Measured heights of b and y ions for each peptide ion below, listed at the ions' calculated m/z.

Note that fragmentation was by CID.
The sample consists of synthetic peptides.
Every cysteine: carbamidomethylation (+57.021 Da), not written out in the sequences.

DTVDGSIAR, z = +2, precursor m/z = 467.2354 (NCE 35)
#1 (175.119) 10 y(1)
#2 (217.082) 25 b(2)
#3 (246.156) 10 y(2)
#4 (309.664) 4 y(6)^2
#5 (316.150) 12 b(3)
#6 (359.240) 38 y(3)
#7 (409.722) 23 y(8)^2
#8 (431.177) 38 b(4)
#9 (446.272) 40 y(4)
#10 (488.199) 6 b(5)
#11 (503.294) 40 y(5)
#12 (575.231) 12 b(6)
#13 (618.321) 100 y(6)
#14 (688.315) 8 b(7)
#15 (717.389) 58 y(7)
#16 (759.352) 10 b(8)

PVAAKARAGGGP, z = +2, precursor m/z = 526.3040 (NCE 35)
#1 (173.092) 12 y(2)
#2 (197.128) 12 b(2)
#3 (230.114) 11 y(3)
#4 (268.166) 26 b(3)
#5 (269.671) 5 b(6)^2
#6 (293.159) 1 y(7)^2
#7 (339.203) 22 b(4)
#8 (357.206) 5 y(8)^2
#9 (358.172) 12 y(5)
#10 (383.240) 5 b(8)^2
#11 (392.725) 9 y(9)^2
#12 (411.751) 11 b(9)^2
#13 (428.243) 100 y(10)^2
#14 (440.262) 18 b(10)^2
#15 (467.298) 14 b(5)
#16 (468.772) 74 b(11)^2
#17 (477.778) 43 y(11)^2
#18 (514.273) 23 y(6)
#19 (538.335) 3 b(6)
#20 (585.310) 55 y(7)
#21 (694.436) 7 b(7)
#22 (713.405) 36 y(8)
#23 (765.473) 3 b(8)
#24 (784.442) 28 y(9)
#25 (822.494) 1 b(9)
#26 (855.480) 51 y(10)
#27 (879.516) 3 b(10)
#28 (936.537) 10 b(11)
#29 (954.548) 3 y(11)

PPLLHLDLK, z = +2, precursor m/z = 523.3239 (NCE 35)
#1 (260.197) 43 y(2)
#2 (308.197) 2 b(3)
#3 (375.224) 2 y(3)
#4 (393.729) 7 b(7)^2
#5 (421.281) 3 b(4)
#6 (426.271) 5 y(7)^2
#7 (450.271) 2 b(8)^2
#8 (474.797) 27 y(8)^2
#9 (488.308) 3 y(4)
#10 (558.340) 3 b(5)
#11 (625.367) 4 y(5)
#12 (671.424) 4 b(6)
#13 (738.451) 5 y(6)
#14 (786.451) 100 b(7)
#15 (851.535) 5 y(7)
#16 (899.535) 11 b(8)
#17 (948.588) 9 y(8)

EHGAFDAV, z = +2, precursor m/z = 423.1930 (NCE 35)
#1 (189.123) 9 y(2)
#2 (304.150) 3 y(3)
#3 (364.654) 39 b(7)^2
#4 (395.167) 5 b(4)
#5 (451.219) 1 y(4)
#6 (542.236) 7 b(5)
#7 (579.277) 3 y(6)
#8 (657.263) 15 b(6)
#9 (728.300) 100 b(7)

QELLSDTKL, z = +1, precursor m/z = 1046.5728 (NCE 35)
#1 (361.245) 71 y(3)
#2 (371.193) 22 b(3)
#3 (476.271) 25 y(4)
#4 (484.277) 17 b(4)
#5 (563.304) 68 y(5)
#6 (571.309) 11 b(5)
#7 (676.388) 45 y(6)
#8 (686.336) 54 b(6)
#9 (787.383) 46 b(7)
#10 (789.472) 100 y(7)
#11 (915.478) 63 b(8)
#12 (918.514) 5 y(8)

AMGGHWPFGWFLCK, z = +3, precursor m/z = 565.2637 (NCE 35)
#1 (203.085) 3 b(2)
#2 (307.143) 3 y(2)
#3 (369.163) 2 b(7)^2
#4 (377.191) 3 y(5)^2
#5 (405.702) 2 y(6)^2
#6 (420.228) 5 y(3)
#7 (442.697) 4 b(8)^2
#8 (471.208) 3 b(9)^2
#9 (527.763) 3 y(8)^2
#10 (620.802) 2 y(9)^2
#11 (637.782) 7 b(11)^2
#12 (640.266) 1 b(6)
#13 (689.332) 2 y(10)^2
#14 (694.324) 2 b(12)^2
#15 (717.842) 2 y(11)^2
#16 (737.319) 1 b(7)
#17 (746.353) 100 y(12)^2
#18 (753.375) 3 y(5)
#19 (774.339) 2 b(13)^2
#20 (810.397) 6 y(6)
#21 (811.873) 6 y(13)^2
#22 (884.387) 2 b(8)
#23 (941.409) 2 b(9)
#24 (1054.518) 1 y(8)

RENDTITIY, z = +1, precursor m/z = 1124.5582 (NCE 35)
#1 (400.194) 6 b(3)
#2 (515.221) 100 b(4)
#3 (616.269) 5 b(5)
#4 (729.353) 5 b(6)
#5 (830.400) 14 b(7)
#6 (943.484) 37 b(8)

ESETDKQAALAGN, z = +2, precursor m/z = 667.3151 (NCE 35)
#1 (190.082) 3 y(2)
#2 (261.119) 36 y(3)
#3 (346.124) 3 b(3)
#4 (374.203) 35 y(4)
#5 (445.241) 25 y(5)
#6 (447.172) 3 b(4)
#7 (516.278) 19 y(6)
#8 (537.259) 45 b(10)^2
#9 (559.278) 15 y(11)^2
#10 (562.199) 14 b(5)
#11 (572.778) 77 b(11)^2
#12 (601.288) 71 b(12)^2
#13 (644.336) 17 y(7)
#14 (690.294) 7 b(6)
#15 (772.431) 6 y(8)
#16 (818.353) 9 b(7)
#17 (887.458) 10 y(9)
#18 (889.390) 31 b(8)
#19 (960.427) 63 b(9)
#20 (988.506) 12 y(10)
#21 (1073.511) 100 b(10)
#22 (1117.548) 2 y(11)
#23 (1144.548) 43 b(11)
#24 (1201.570) 6 b(12)

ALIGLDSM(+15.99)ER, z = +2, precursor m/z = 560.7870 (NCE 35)
#1 (175.119) 1 y(1)
#2 (185.128) 7 b(2)
#3 (298.213) 10 b(3)
#4 (304.162) 3 y(2)
#5 (327.132) 5 y(5)^2
#6 (355.234) 13 b(4)
#7 (383.674) 4 y(6)^2
#8 (412.184) 20 y(7)^2
#9 (451.197) 3 y(3)
#10 (468.318) 100 b(5)
#11 (525.268) 28 y(9)^2
#12 (538.229) 16 y(4)
#13 (583.345) 4 b(6)
#14 (653.256) 44 y(5)
#15 (670.377) 2 b(7)
#16 (766.340) 20 y(6)
#17 (817.412) 3 b(8)
#18 (823.361) 65 y(7)
#19 (936.445) 21 y(8)
#20 (946.455) 2 b(9)